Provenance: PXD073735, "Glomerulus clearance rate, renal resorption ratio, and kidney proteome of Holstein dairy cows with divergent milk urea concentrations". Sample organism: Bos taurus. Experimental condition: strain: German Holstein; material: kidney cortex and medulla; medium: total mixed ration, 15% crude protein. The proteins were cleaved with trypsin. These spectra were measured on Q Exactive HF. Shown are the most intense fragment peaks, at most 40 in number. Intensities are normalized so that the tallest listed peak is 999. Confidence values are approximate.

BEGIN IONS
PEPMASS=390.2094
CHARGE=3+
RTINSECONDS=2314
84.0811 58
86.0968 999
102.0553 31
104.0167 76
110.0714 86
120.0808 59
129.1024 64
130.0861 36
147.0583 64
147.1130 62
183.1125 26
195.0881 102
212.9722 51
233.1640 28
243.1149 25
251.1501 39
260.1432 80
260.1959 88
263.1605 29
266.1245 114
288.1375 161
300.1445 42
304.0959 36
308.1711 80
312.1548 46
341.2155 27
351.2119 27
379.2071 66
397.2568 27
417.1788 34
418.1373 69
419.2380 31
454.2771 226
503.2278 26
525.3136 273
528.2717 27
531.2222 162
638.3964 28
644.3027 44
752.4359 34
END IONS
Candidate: LC(pam)ENIAGHLK (confidence 0.99)
Molecular formula: C50H85N15O15S | Monoisotopic mass: 1167.6070 Da | Precursor mass error: -0.6 ppm | Explained intensity: 86% | Bond coverage: 9 of 9 | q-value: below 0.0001 | Protein: Catalase (CAT, P00432) | Location: 459-468 | Species: Bos taurus | Measured neutral mass: 1167.606 Da
What each peak is:
147.1130,y1
260.1959,y2
397.2568,y3
454.2771,y4
525.3136,y5
263.1605,y5++
638.3964,y6
752.4359,y7
528.2717,y9++
288.1375,b2
417.1788,b3
531.2222,b4
644.3027,b5
129.1024,y1-H2O
130.0861,y1-NH3
260.1432,a2
503.2278,a4
195.0881,int. GH
251.1501,int. HL
266.1245,int. AGH
304.0959,int. C(pam)E
308.1711,int. GHL
379.2071,int. IAGH
418.1373,int. C(pam)EN
84.0811,K-NH3 immonium
86.0968,L/I immonium
102.0553,E immonium
110.0714,H immonium